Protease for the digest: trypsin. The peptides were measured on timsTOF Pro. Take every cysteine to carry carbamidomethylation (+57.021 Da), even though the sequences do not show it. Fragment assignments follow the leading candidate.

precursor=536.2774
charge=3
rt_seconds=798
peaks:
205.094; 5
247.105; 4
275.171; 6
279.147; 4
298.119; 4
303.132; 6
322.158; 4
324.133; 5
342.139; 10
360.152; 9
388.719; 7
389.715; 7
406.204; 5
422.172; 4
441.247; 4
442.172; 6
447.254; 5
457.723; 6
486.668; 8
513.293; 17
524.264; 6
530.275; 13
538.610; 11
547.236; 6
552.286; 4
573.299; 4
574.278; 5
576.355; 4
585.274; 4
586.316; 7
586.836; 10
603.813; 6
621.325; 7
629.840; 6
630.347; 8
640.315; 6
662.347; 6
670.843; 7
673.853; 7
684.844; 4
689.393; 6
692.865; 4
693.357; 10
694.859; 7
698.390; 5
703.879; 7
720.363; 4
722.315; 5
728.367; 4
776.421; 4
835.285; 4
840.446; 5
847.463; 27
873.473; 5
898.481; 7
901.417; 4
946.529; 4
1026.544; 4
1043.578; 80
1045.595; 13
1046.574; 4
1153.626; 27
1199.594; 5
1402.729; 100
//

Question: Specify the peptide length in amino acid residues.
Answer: 17 amino acid residues.

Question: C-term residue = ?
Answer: Lysine [K].

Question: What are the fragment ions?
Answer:
b(2)	205.09
y(3)	275.17
internal-SSQ	303.13
internal-GSSQ	360.15
y(8) 2+	388.72
y(5)	447.25
y(11)-H2O 2+	513.29
p-H2O 3+	530.28
y(12) 2+	586.32
y(13)-NH3 2+	621.33
y(13) 2+	629.84
y(13) 2+ iso1	630.35
y(7)	689.39
y(15)-H2O 2+	692.87
y(8)	776.42
y(9)	847.46
b(10)-NH3	901.42
y(10)	946.53
y(11)-NH3	1026.54
y(11)	1043.58
y(12)-H2O	1153.63
y(15)	1402.73

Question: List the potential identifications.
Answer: GFGSSQPVASNKTAAGK - very high, 99%

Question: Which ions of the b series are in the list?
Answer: b2.